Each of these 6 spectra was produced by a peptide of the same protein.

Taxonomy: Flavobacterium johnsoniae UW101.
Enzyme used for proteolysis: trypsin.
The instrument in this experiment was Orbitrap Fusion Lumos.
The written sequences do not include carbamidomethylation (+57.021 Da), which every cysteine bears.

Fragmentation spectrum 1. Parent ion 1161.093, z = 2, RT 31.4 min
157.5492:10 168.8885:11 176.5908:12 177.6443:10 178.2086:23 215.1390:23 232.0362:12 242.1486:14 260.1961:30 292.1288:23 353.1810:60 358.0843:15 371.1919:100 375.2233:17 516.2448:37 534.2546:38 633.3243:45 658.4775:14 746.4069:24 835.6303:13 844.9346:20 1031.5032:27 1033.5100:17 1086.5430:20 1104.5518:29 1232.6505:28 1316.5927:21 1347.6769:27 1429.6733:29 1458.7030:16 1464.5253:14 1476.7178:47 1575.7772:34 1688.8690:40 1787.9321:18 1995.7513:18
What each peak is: 260.1961 y2, 375.2233 y3, 1033.5100 y9, 1104.5518 y10, 1232.6505 y11, 1347.6769 y12, 1476.7178 y13, 1575.7772 y14, 1688.8690 y15, 844.9346 y15++, 1787.9321 y16, 371.1919 b3, 534.2546 b4, 633.3243 b5, 746.4069 b6, 1031.5032 b18++, 1086.5430 y10-H2O, 1458.7030 y13-H2O, 353.1810 b3-H2O, 516.2448 b4-H2O, 215.1390 a2, 242.1486 internal-IQ, 292.1288 internal-QY
Candidate sequences:
#1 EIQYVLVEDKASKQDEADIK | 0.99

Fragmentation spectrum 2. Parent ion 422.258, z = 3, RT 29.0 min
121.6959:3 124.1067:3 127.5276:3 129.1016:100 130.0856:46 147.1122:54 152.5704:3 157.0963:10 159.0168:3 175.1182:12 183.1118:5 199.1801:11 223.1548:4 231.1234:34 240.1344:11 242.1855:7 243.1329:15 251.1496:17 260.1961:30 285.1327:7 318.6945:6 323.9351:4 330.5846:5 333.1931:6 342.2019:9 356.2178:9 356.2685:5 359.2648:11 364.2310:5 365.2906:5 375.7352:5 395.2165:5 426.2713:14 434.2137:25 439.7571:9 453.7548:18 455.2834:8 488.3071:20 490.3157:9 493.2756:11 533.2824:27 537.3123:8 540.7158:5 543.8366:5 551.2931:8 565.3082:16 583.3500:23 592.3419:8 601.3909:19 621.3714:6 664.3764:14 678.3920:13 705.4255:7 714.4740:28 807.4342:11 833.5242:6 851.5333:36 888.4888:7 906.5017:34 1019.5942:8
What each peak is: 147.1122 y1, 260.1961 y2, 359.2648 y3, 488.3071 y4, 601.3909 y5, 714.4740 y6, 851.5333 y7, 426.2713 y7++, 490.3157 y8++, 583.3500 y10++, 157.0963 b2, 551.2931 b5, 664.3764 b6, 906.5017 b8, 453.7548 b8++, 130.0856 y1-NH3, 242.1855 y2-H2O, 833.5242 y7-H2O, 533.2824 b5-H2O, 888.4888 b8-H2O, 129.1016 a2, 223.1548 internal-HL-CO, 243.1329 internal-IE, 251.1496 internal-HL, 342.2019 internal-IEV, 356.2178 internal-LIE, 364.2310 internal-HLI, 455.2834 internal-LIEV, 493.2756 internal-HLIE
Candidate sequences:
#1 VGEKHLIEVLK | 0.99

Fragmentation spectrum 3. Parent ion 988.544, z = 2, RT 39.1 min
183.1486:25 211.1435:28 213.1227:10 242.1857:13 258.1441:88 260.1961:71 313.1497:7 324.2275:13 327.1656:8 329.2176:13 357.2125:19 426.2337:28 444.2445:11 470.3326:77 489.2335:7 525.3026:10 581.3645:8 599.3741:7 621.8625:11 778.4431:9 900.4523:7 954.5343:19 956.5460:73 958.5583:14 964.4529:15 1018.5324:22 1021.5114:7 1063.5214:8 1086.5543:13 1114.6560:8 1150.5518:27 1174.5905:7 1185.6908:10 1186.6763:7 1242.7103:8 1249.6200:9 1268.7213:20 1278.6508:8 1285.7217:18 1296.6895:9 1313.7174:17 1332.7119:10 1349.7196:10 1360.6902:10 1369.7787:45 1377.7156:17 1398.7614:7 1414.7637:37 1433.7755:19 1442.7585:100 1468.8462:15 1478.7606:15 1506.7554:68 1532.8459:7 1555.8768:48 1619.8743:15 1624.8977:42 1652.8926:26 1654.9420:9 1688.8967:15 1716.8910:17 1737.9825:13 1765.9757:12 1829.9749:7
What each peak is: 260.1961 y2, 470.3326 y4, 599.3741 y5, 958.5583 y8, 1114.6560 y9, 1185.6908 y10, 1433.7755 y12, 1532.8459 y13, 1619.8743 y14, 258.1441 b3, 357.2125 b4, 444.2445 b5, 1018.5324 b10, 1278.6508 b12, 1377.7156 b13, 1506.7554 b14, 1716.8910 b16, 1829.9749 b17, 242.1857 y2-H2O, 581.3645 y5-H2O, 1369.7787 y12-CH4SO, 1468.8462 y13-CH4SO, 1555.8768 y14-CH4SO, 1654.9420 y15-CH4SO, 426.2337 b5-H2O, 525.3026 b6-H2O, 954.5343 b10-CH4SO, 1313.7174 b13-CH4SO, 1360.6902 b13-NH3, 1442.7585 b14-CH4SO, 1652.8926 b16-CH4SO, 1765.9757 b17-CH4SO, 329.2176 a4, 1349.7196 a13, 1478.7606 a14, 1688.8967 a16, 956.5460 precursor-CH4SO++, 183.1486 internal-PI-CO, 211.1435 internal-PI, 324.2275 internal-PIL, 489.2335 internal-PYVE
Candidate sequences:
#1 SGLVSVTM[+15.9949]ARPYVEPILK | 0.99

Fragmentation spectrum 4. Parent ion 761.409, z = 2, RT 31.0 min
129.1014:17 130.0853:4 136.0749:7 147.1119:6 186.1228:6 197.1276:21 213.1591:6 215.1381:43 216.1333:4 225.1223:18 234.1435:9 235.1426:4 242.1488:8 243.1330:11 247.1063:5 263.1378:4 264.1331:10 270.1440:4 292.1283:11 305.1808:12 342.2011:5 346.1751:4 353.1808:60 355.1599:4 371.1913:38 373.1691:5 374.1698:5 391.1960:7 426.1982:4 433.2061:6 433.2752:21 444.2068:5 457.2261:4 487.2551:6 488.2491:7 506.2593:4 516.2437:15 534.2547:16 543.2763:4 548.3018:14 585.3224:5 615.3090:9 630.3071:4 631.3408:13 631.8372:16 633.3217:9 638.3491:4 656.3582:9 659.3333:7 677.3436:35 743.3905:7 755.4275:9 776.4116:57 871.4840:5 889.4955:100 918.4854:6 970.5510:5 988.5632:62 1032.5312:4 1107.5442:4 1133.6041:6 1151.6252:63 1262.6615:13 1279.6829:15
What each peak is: 147.1119 y1, 234.1435 y2, 305.1808 y3, 433.2752 y4, 548.3018 y5, 677.3436 y6, 776.4116 y7, 889.4955 y8, 988.5632 y9, 1151.6252 y10, 1279.6829 y11, 243.1330 b2, 371.1913 b3, 534.2547 b4, 633.3217 b5, 129.1014 y1-H2O, 130.0853 y1-NH3, 216.1333 y2-H2O, 659.3333 y6-H2O, 871.4840 y8-H2O, 970.5510 y9-H2O, 1262.6615 y11-NH3, 631.3408 y11-H2O++, 631.8372 y11-NH3++, 225.1223 b2-H2O, 353.1808 b3-H2O, 516.2437 b4-H2O, 615.3090 b5-H2O, 215.1381 a2, 506.2593 a4, 213.1591 internal-VL, 235.1426 internal-YV-CO, 242.1488 internal-IQ, 263.1378 internal-YV, 264.1331 internal-QY-CO, 292.1283 internal-QY, 342.2011 internal-LVE, 355.1599 internal-EDK-H2O, 373.1691 internal-EDK, 391.1960 internal-QYV, 444.2068 internal-EDKA, 457.2261 internal-LVED, 136.0749 Y immonium
Candidate sequences:
#1 EIQYVLVEDKASK | 0.99

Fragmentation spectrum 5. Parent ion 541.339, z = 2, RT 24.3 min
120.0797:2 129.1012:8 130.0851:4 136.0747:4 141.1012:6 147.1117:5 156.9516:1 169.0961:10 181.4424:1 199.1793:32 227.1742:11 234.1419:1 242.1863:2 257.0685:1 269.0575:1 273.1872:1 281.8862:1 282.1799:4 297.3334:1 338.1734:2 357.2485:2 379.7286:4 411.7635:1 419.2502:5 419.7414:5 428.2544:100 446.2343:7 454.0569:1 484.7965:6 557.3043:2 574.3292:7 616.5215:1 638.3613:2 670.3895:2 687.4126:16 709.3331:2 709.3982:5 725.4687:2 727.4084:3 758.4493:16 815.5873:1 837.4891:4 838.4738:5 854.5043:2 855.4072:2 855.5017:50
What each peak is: 147.1117 y1, 446.2343 y4, 574.3292 y5, 687.4126 y6, 758.4493 y7, 379.7286 y7++, 855.5017 y8, 428.2544 y8++, 484.7965 y9++, 227.1742 b2, 129.1012 y1-H2O, 130.0851 y1-NH3, 557.3043 y5-NH3, 670.3895 y6-NH3, 838.4738 y8-NH3, 419.7414 y8-NH3++, 199.1793 a2, 141.1012 internal-PA-CO, 169.0961 internal-PA, 242.1863 internal-LK, 282.1799 internal-LPA, 638.3613 internal-PALKNN
Candidate sequences:
#1 ILPALKNNAK | 0.99

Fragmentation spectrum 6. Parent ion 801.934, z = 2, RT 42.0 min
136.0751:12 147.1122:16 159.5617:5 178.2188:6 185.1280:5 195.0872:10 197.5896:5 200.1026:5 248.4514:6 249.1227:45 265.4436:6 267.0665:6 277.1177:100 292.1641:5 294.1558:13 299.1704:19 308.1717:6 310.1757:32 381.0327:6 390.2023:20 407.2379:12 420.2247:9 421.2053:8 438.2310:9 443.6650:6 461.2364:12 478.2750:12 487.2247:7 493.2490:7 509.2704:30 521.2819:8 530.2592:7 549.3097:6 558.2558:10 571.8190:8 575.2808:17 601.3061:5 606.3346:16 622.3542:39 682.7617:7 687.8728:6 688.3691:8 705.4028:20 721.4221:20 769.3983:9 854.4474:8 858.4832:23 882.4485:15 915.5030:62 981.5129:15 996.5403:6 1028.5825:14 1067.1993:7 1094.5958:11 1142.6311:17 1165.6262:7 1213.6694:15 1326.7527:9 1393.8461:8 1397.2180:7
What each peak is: 147.1122 y1, 310.1757 y2, 438.2310 y3, 509.2704 y4, 622.3542 y5, 721.4221 y6, 858.4832 y7, 915.5030 y8, 1028.5825 y9, 1142.6311 y10, 571.8190 y10++, 1213.6694 y11, 1326.7527 y12, 277.1177 b2, 390.2023 b3, 461.2364 b4, 575.2808 b5, 688.3691 b6, 882.4485 b8, 981.5129 b9, 1094.5958 b10, 1165.6262 b11, 292.1641 y2-H2O, 420.2247 y3-H2O, 421.2053 y3-NH3, 558.2558 b5-NH3, 249.1227 a2, 854.4474 a8, 185.1280 internal-LA, 195.0872 internal-GH, 200.1026 internal-AQ, 294.1558 internal-GHV, 299.1704 internal-LAN, 308.1717 internal-IGH, 407.2379 internal-IGHV, 136.0751 Y immonium
Candidate sequences:
#1 FELANIGHVIAQYK | 0.99

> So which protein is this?
Periplasmic chaperone PpiD (Fjoh_1415, A5FK18).

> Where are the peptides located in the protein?
VGEKHLIEVLK (100-110), EIQYVLVEDKASK (231-243), EIQYVLVEDKASKQDEADIK (231-250), FELANIGHVIAQYK (537-550), SGLVSVTMARPYVEPILK (555-572), ILPALKNNAK (680-689).

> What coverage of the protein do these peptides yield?
10%, that is 73 of 699 residues.